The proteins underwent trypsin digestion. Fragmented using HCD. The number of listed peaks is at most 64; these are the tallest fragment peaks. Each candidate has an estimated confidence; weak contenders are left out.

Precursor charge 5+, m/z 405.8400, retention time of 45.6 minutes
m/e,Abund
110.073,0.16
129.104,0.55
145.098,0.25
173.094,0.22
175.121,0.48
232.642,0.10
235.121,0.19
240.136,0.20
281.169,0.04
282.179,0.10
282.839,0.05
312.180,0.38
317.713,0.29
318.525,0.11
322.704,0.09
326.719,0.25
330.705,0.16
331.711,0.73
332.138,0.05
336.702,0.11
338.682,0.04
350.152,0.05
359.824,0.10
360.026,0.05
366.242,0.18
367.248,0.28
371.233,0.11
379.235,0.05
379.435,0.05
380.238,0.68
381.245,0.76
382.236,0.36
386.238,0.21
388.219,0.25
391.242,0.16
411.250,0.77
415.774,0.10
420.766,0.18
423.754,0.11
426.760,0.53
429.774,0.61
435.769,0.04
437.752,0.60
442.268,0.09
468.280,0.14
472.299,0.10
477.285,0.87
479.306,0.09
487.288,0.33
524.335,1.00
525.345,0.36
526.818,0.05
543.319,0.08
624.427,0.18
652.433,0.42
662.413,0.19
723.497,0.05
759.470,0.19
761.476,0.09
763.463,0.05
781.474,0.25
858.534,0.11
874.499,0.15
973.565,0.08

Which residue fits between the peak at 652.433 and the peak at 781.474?
They sit 129.041 apart, and that matches glutamate (E) (residue mass 129.043).

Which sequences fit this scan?
DPHGLRVVVVTAEKIVHR
Est. probability: 0.90

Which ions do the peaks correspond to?
524.335 y4, 477.285 y8^2, 411.250 y3, 437.752 b8^2, 426.760 y7^2, 175.121 y1, 652.433 y5, 312.180 y2, 382.236 y6-18^2, 487.288 b9^2, 326.719 y5^2, 145.098 int TA-28, 388.219 b7^2, 781.474 y6, 173.094 int TA, 235.121 int PH, 110.073 immonium H, 391.242 y6^2, 874.499 b8, 468.280 y8-18^2, 371.233 int EKI, 318.525 y8^3, 442.268 int AEKI, 973.565 b9, 526.818 y9^2, 763.463 y6-18, 332.138 b3-18, 350.152 b3, 338.682 b6^2

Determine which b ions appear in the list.
b3, b6, b7, b8 and b9.

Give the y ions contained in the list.
y1, y2, y3, y4, y5, y6, y7, y8 and y9.

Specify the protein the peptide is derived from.
Serine/threonine-protein phosphatase CPPED1 (CPPED1, Q9BRF8), residues 274 to 291.

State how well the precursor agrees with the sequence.
Error in ppm: -0.3 (calculated m/z 405.8401).